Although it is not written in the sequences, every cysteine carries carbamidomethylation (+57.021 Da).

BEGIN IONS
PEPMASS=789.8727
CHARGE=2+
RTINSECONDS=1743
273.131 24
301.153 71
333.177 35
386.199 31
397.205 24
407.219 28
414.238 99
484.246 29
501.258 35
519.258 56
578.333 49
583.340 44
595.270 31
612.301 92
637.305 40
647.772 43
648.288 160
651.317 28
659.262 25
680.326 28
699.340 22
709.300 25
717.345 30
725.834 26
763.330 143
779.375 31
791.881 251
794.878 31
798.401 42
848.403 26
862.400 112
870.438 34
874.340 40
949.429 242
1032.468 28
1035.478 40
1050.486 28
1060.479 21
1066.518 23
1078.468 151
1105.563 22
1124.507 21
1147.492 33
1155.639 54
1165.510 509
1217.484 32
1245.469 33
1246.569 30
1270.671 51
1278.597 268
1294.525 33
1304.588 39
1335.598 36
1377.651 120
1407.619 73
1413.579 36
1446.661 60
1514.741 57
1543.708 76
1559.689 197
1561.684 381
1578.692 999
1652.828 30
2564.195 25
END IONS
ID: SNVLSESVDEWDAK - 99%
Modified residues: none
Elemental formula: C67H103N17O27
Monoisotopic mass: 1577.7209 Da
Bond coverage: 10 of 13
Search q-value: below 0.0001
Fragment annotation: 301.153: b3; 333.177: y3; 397.205: b4-17; 414.238: b4; 484.246: b5-17; 501.258: b5; 519.258: y4; 612.301: b6-18; 648.288: y5; 680.326: y12-18(2+); 699.340: b7-18; 717.345: b7; 763.330: y6; 798.401: b8-18; 862.400: y7; 949.429: y8; 1060.479: b10; 1078.468: y9; 1147.492: y10-18; 1165.510: y10; 1246.569: b11; 1278.597: y11; 1377.651: y12

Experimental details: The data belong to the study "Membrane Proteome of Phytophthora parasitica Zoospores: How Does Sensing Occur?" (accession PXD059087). The sample was prepared from Phytophthora nicotianae. Protease: trypsin. The data come from timsTOF Pro.